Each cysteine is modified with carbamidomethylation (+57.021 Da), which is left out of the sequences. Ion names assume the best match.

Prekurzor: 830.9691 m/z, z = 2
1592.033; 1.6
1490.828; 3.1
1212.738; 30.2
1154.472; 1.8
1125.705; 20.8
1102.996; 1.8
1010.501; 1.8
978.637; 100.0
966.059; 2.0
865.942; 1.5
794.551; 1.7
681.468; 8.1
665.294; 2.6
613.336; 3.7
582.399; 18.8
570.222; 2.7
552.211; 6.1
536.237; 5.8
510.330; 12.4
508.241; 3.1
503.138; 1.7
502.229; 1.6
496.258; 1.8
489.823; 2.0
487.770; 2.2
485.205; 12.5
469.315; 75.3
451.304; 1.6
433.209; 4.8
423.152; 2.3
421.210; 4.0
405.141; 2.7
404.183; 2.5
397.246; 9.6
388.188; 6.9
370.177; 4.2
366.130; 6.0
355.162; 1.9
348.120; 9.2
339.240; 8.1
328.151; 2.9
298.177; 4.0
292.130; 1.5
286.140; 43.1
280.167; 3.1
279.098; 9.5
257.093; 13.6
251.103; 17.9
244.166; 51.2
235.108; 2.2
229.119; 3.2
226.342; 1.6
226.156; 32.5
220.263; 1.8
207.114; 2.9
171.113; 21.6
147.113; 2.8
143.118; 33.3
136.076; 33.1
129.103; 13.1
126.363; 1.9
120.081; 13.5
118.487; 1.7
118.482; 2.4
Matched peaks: 147.113 [y1], 244.166 [y2], 469.315 [y4], 582.399 [y5], 681.468 [y6], 794.551 [y7], 978.637 [y9], 489.823 [y9++], 1125.705 [y10], 1212.738 [y11], 1490.828 [y13], 171.113 [b2], 286.140 [b3], 536.237 [b5], 129.103 [y1-H2O], 226.156 [y2-H2O], 451.304 [y4-H2O], 665.294 [b6-H2O], 143.118 [a2], 508.241 [a5], 207.114 [SF-CO internal], 229.119 [ID internal], 235.108 [SF internal], 251.103 [YS internal], 279.098 [DY internal], 280.167 [PSL-H2O internal], 298.177 [PSL internal], 339.240 [LPK internal], 348.120 [DYS-H2O internal], 366.130 [DYS internal], 397.246 [PSLV internal], 510.330 [PSLVL internal], 120.081 [F immonium], 136.076 [Y immonium]
Assignment: GIDYSFPSLVLPKPK
Confidence: very strong
Other possibilities: none
Elemental formula: C80H125N17O21 | Monoisotopic mass: 1659.9236 Da | Precursor mass error: +0.0 ppm | Bonds covered: 11 of 14 | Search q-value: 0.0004 | Organism: Mus musculus | Neutral mass: 1659.924 Da | Residues the ladder does not order: G1-I2, P7-S8, P12-K13

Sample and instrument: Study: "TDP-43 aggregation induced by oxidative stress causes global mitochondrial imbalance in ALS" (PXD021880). Species: Mus musculus. Enzyme used for proteolysis: trypsin. Mass spectrometer: Q Exactive HF. The peak lists were processed by MaxQuant, which moves fragments of known charge to their 1+ m/z.